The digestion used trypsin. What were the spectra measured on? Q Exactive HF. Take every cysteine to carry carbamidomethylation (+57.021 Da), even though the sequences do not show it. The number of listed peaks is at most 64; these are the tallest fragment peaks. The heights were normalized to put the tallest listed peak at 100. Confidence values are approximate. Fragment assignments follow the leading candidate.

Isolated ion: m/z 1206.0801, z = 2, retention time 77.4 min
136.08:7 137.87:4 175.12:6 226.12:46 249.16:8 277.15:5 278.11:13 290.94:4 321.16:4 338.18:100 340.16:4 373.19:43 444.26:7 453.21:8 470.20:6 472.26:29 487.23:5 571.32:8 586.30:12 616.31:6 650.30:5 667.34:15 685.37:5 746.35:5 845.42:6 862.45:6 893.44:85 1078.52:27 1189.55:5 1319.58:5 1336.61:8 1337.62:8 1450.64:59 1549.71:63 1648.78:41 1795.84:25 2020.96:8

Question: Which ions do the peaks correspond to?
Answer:
* 175.12 = y1+
* 338.18 = y2+
* 453.21 = y3+
* 667.34 = y5+
* 893.44 = y7+
* 1078.52 = y9+
* 1336.61 = y11+
* 1450.64 = y12+
* 1549.71 = y13+
* 1648.78 = y14+
* 1795.84 = y15+
* 2020.96 = y17+
* 277.15 = b2+
* 616.31 = b5+
* 862.45 = b7+
* 321.16 = y2-NH3+
* 1189.55 = y10-H2O+
* 1319.58 = y11-NH3+
* 373.19 = b3-H2O+
* 746.35 = b6-NH3+
* 845.42 = b7-NH3+
* 249.16 = a2+
* 226.12 = int PQ
* 278.11 = int YN
* 340.16 = int NPQ
* 472.26 = int PQFV
* 487.23 = int NPQF
* 571.32 = int PQFVV
* 685.37 = int PQFVVN
* 136.08 = imm(Y)
* 1337.62 = y11+ iso1

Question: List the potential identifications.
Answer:
#1 IYNPQFVVNEEGQPETLDYR [high]